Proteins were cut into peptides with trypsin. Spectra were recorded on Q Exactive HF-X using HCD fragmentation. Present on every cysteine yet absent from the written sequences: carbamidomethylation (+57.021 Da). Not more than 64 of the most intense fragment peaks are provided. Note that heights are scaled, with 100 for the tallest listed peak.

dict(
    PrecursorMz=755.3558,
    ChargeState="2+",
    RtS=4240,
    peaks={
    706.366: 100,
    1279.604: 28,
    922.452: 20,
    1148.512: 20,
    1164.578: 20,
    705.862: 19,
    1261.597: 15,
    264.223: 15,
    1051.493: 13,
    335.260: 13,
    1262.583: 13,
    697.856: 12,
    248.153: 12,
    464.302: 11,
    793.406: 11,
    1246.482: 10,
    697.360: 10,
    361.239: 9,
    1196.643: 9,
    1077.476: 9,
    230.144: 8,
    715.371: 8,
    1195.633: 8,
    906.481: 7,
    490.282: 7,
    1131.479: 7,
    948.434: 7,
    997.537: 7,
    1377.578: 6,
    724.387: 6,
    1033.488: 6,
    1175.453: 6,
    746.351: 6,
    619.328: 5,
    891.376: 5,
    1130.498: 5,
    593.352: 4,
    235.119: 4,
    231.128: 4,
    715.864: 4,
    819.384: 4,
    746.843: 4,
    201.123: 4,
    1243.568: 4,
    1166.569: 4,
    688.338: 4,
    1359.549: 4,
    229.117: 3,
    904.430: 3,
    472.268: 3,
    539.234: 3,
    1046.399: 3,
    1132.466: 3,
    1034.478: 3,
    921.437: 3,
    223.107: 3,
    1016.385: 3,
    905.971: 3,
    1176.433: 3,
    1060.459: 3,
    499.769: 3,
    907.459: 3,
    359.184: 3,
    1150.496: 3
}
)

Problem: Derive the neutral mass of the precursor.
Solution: Neutral mass: 1508.697 Da; formula: (m/z − 1.00728) × 2.

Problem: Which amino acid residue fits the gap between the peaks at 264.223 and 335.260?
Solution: The gap is 71.037, which matches alanine (A), residue mass 71.037.

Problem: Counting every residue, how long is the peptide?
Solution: Length: 12 residues.

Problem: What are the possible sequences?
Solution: K[Label:2H(4)]DLEES[Phospho]MEEALK[Label:2H(4)] [confident, 99%]

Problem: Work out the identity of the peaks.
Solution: 706.37 p-H3PO4++, 1279.60 y11-H3PO4, 922.45 y8-H3PO4, 1148.51 b10-H3PO4, 1164.58 y10-H3PO4, 1261.60 b11-H3PO4, 264.22 y2, 1051.49 y9-H3PO4, 335.26 y3, 248.15 b2, 464.30 y4, 793.41 y7-H3PO4, 1246.48 b10, 361.24 b3, 1077.48 b9-H3PO4, 230.14 b2-H2O, 490.28 b4, 1131.48 y9-H2O, 948.43 b8-H3PO4, 1377.58 y11, 724.39 y6, 1175.45 b9, 746.35 p-H2O++, 619.33 b5, 891.38 y7, 593.35 y5, 231.13 b2-NH3, 819.38 b7-H3PO4, 746.84 p-NH3++, 201.12 internal DL-CO, 688.34 b6-H3PO4, 1359.55 b11, 229.12 internal DL, 472.27 b4-H2O, 539.23 b9-H3PO4++, 1046.40 b8

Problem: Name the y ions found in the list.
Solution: y2, y3, y4, y5, y6, y7 and y11.

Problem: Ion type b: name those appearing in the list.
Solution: b2, b3, b4, b5, b8, b9, b10 and b11.

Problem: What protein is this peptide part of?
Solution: AT-rich interactive domain-containing protein 4A (ARID4A, P29374), residues 422 to 433.